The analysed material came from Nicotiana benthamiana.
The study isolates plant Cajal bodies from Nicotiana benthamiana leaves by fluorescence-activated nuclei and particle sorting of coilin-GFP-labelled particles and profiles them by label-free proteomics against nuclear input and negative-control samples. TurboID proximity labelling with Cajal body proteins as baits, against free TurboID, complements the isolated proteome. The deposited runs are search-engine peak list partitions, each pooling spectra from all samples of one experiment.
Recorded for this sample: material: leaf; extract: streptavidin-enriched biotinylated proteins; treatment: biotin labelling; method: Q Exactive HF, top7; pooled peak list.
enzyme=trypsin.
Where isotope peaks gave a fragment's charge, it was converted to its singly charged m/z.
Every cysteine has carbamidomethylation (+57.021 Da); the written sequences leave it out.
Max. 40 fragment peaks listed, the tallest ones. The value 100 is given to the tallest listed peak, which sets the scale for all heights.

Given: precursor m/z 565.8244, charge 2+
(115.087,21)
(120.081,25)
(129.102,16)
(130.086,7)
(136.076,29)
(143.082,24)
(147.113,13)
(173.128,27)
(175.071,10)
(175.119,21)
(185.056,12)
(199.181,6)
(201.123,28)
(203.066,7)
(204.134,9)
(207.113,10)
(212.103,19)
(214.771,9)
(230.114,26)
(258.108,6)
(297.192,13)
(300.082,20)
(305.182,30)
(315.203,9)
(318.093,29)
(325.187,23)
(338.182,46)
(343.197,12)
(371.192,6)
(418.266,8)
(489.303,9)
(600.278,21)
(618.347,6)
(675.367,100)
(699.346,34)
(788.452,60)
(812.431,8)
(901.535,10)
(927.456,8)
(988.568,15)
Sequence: AASLLGEAITGK (99%)
Mods: none | Formula: C49H87N13O17 | Error: -0.0 ppm | Explained intensity: 61% | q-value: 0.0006 | Neutral mass: 1129.634 Da | Cleavage: one end was not made by the enzyme | Order not shown by the fragments: none
Explained peaks:
115.087  a(2)
129.102  y(1)-H2O
130.086  y(1)-NH3
143.082  b(2)
147.113  y(1)
173.128  int(SL-CO)
201.123  int(SL)
204.134  y(2)
212.103  b(3)-H2O
230.114  b(3)
258.108  int(GEA)
305.182  y(3)
315.203  a(4)
325.187  b(4)-H2O
343.197  b(4)
371.192  int(LGEA)
418.266  y(4)
489.303  y(5)
618.347  y(6)
675.367  y(7)
788.452  y(8)
901.535  y(9)
988.568  y(10)